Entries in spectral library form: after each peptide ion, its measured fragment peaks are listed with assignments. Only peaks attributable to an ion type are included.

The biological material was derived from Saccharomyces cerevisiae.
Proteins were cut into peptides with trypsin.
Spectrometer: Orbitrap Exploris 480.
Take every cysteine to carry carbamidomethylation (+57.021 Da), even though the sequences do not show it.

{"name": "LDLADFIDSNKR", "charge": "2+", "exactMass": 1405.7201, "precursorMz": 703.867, "moz": [994.499,201.126,619.317,1065.537,229.120,879.476,732.403,120.081,504.287,1178.614,342.199], "y": [1.00,0.77,0.73,0.62,0.53,0.46,0.43,0.31,0.30,0.22,0.20], "assignment": ["y8","a2","y5","y9","b2","y7","y6","imm(F)","y4","y10","b3"]}
Chance of being right: 0.99

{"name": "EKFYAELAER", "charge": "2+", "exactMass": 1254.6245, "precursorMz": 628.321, "moz": [998.494,851.425,688.362,240.134,617.324,405.213,488.283,136.076,175.119,387.203,258.144,563.797,619.314,375.199,120.081,283.145,358.173,568.275,311.139,364.149,382.176,550.265,314.170,102.055,201.087,599.319,471.256,158.092,477.234,671.334,287.134], "y": [1.00,0.70,0.47,0.41,0.18,0.17,0.14,0.12,0.11,0.11,0.09,0.07,0.07,0.06,0.05,0.04,0.03,0.02,0.02,0.02,0.02,0.02,0.02,0.02,0.02,0.02,0.01,0.01,0.01,0.01,0.01], "assignment": ["y8","y7","y6","b2-H2O","y5","b3","y4","imm(Y)","y1","b3-H2O","b2","y9^2","parent-H2O^2","y3","imm(F)","FY-CO internal","y3-NH3","b4","FY internal","YAE internal","FYA internal","b4-H2O","AEL internal","a1","AE internal","y5-H2O","y4-NH3","y1-NH3","YAEL internal","y6-NH3","y2-NH3"]}
Chance of being right: 0.99

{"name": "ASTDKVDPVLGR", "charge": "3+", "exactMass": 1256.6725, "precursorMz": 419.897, "moz": [541.345,345.224,656.374,755.439,159.077,131.081,717.342,175.119,232.140,271.175,593.828,442.274,244.129,814.394,169.134,345.174,197.129,458.226,215.114,699.328,550.308,343.198,499.787,328.201,189.087,158.093,217.081,327.169,161.092,524.313,101.107], "y": [1.00,0.67,0.32,0.29,0.25,0.24,0.22,0.20,0.19,0.14,0.12,0.09,0.08,0.07,0.07,0.07,0.06,0.06,0.05,0.05,0.05,0.05,0.05,0.05,0.04,0.04,0.04,0.04,0.04,0.04,0.03], "assignment": ["y5","y3","y6","y7","b2","a2","b7","y1","y2","y5^2","y11^2","y8^2","DK internal","b8","PV-CO internal","TDK internal","PV internal","DKVD internal","y2-NH3","b7-H2O","y10^2","DKV internal","y9^2","y3-NH3","ST internal","y1-NH3","TD internal","TDK-H2O internal","ST-CO internal","y5-NH3","imm(K)"]}
Chance of being right: 0.99